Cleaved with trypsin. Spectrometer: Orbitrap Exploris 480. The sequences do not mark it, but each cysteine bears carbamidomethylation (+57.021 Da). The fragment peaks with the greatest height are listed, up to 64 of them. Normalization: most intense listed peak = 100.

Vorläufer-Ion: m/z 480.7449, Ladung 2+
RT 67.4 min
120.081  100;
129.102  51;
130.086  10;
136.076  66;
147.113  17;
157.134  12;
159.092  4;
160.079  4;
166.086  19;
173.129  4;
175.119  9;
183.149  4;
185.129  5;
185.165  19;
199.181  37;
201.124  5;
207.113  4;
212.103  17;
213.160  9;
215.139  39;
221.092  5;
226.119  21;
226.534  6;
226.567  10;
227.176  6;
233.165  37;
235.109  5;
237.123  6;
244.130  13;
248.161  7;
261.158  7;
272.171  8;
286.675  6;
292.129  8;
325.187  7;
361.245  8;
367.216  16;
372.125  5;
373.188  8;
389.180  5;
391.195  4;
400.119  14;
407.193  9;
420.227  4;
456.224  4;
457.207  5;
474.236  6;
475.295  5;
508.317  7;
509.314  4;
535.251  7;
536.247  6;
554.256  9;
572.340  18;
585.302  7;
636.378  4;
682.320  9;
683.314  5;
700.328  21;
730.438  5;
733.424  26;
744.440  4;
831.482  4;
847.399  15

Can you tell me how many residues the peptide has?
Its length is 8 residues.

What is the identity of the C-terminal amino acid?
F = phenylalanine.

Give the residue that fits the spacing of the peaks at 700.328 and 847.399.
It works out to 147.071, which fits phenylalanine (F) (residue mass 147.068).

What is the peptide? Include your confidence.
* LFDKYGAF | 99%

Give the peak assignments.
imm F = 120.081 | imm Y = 136.076 | y1 = 166.086 | a2 = 233.165 | y2 = 237.123 | b4-NH3^2 = 244.130 | b2 = 261.158 | internal YGA = 292.129 | internal FDK = 391.195 | internal DKY = 407.193 | internal KYGA = 420.227 | y4 = 457.207 | internal FDKY = 554.256 | y5 = 585.302 | y6-H2O = 682.320 | y6 = 700.328 | y7 = 847.399